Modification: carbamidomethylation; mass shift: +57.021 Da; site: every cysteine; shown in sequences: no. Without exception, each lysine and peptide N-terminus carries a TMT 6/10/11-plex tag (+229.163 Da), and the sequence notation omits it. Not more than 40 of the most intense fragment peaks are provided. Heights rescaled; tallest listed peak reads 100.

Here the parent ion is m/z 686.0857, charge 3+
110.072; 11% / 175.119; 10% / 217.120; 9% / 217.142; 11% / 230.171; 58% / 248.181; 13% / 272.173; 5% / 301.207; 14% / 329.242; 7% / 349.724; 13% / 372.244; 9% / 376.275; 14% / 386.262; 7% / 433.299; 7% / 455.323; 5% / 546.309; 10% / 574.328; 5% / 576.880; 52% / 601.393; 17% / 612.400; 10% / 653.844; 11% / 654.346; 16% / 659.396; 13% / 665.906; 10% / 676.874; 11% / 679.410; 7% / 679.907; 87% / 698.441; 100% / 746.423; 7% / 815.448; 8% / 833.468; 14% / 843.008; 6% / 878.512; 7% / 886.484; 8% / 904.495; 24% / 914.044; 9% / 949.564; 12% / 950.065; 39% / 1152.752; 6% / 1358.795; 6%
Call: AASSISSAPKPPAGK - 99%
Modified residues: only the fixed ones
Monoisotopic mass: 2055.2297 Da
Share of listed intensity explained: 71%
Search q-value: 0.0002
Protein match: Microtubule-associated protein (Map4, A0A8I6ART8)
Organism: Rattus norvegicus
Stretches of unproven order: P9-K10, P12-A13
Annotated peaks: tag ion 230.171 | b1 301.207 | y5 2+ 349.724 | b2 372.244 | y1 376.275 | y2 433.299 | b4 546.309 | y7 2+ 576.880 | y4 601.393 | y8 2+ 612.400 | b5 659.396 | b10 2+ 679.907 | y5 698.441 | b6 746.423 | b7-H2O 815.448 | b7 833.468 | y13 2+ 843.008 | y14 2+ 878.512 | b8-H2O 886.484 | b8 904.495 | y7 1152.752 | b10 1358.795

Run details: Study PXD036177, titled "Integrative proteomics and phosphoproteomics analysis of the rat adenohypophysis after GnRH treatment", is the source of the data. The sample derives from Rattus norvegicus. Conditions of this sample: material: adenohypophysis; multiplexed conditions: negative control and GnRH (gonadorelin) treated. Protein digestion was performed with trypsin. Fragment spectra were generated by HCD and measured on Q Exactive HF.